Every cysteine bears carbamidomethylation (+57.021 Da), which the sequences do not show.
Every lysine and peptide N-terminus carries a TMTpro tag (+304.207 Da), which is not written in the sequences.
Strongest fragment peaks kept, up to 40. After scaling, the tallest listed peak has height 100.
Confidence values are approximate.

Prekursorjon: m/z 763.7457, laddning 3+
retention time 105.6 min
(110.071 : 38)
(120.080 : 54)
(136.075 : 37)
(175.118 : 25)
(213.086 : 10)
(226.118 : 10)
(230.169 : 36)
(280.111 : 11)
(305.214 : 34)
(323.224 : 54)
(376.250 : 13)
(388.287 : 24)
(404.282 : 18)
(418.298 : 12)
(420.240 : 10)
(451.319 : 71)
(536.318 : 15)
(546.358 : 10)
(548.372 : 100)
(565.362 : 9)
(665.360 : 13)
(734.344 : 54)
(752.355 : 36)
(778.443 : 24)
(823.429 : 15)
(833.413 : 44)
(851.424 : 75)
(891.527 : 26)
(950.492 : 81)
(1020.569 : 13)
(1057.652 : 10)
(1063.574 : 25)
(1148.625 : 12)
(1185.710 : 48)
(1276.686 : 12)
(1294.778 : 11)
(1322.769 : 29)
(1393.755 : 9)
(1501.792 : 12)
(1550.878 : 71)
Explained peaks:
immonium F 120.08
tag ion 305.21
b(1) 420.24
y(1) 451.32
y(2) 548.37
b(4)-H2O 734.34
b(4) 752.36
a(5) 823.43
b(5)-H2O 833.41
b(5) 851.42
b(6) 950.49
b(7) 1063.57
Leading candidate: DNMSVVLVCFSNAPK (0.99)
PTMs: only the fixed ones
Calculated monoisotopic mass: 2288.2154 Da
Explained intensity: 49%
Backbone bonds with an ion: 7 of 14
Source protein: Protein phosphatase 1B (Ppm1b, P36993)
Residues: 286-300
Species: Mus musculus
Order not fixed by the main ion series: N2-S4, V8-A13

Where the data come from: Species: Mus musculus. Peptides were produced with trypsin as the protease. Measured on Orbitrap Fusion Lumos.